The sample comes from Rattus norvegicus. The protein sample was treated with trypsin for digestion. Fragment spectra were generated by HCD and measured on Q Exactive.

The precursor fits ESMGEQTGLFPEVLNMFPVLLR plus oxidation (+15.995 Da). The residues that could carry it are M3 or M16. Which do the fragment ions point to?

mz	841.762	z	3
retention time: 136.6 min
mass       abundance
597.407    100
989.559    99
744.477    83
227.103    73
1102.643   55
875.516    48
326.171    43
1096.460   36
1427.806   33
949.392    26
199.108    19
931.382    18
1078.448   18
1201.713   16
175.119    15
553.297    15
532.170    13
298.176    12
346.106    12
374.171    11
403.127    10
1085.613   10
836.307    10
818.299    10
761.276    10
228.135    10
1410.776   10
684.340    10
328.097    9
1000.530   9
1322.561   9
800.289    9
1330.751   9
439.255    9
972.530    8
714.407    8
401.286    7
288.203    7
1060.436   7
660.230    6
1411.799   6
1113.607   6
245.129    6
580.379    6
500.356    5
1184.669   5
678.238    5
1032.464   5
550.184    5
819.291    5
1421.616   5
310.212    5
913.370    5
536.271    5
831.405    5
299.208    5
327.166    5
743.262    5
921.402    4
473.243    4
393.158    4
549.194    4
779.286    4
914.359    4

Looking at y7 at 875.516, y8 at 989.559 and y9 at 1102.643, the match is with M3, not with M16. So it is M3: ESM[Oxidation]GEQTGLFPEVLNMFPVLLR.

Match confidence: 99%
Fragment annotation:
175.119  y1
199.108  internal PE-CO
227.103  internal PE
228.135  internal LN
245.129  internal FP
288.203  y2
299.208  y5++
310.212  internal PVL
326.171  internal PEV
346.106  b3-H2O
374.171  internal FPE
393.158  internal NMF
401.286  y3
403.127  b4-H2O
439.255  internal PEVL
500.356  y4
532.170  b5-H2O
550.184  b5
553.297  internal PEVLN
580.379  y5-NH3
597.407  y5
660.230  b6-H2O
678.238  b6
684.340  internal PEVLNM
714.407  y12++
744.477  y6
761.276  b7-H2O
779.286  b7
818.299  b8-H2O
836.307  b8
875.516  y7
921.402  a9
931.382  b9-H2O
949.392  b9
972.530  y8-NH3
989.559  y8
1032.464  b10-CH4SO
1078.448  b10-H2O
1085.613  y9-NH3
1096.460  b10
1102.643  y9
1201.713  y10
1322.561  b12
1330.751  y11
1410.776  y12-NH3
1421.616  b13
1427.806  y12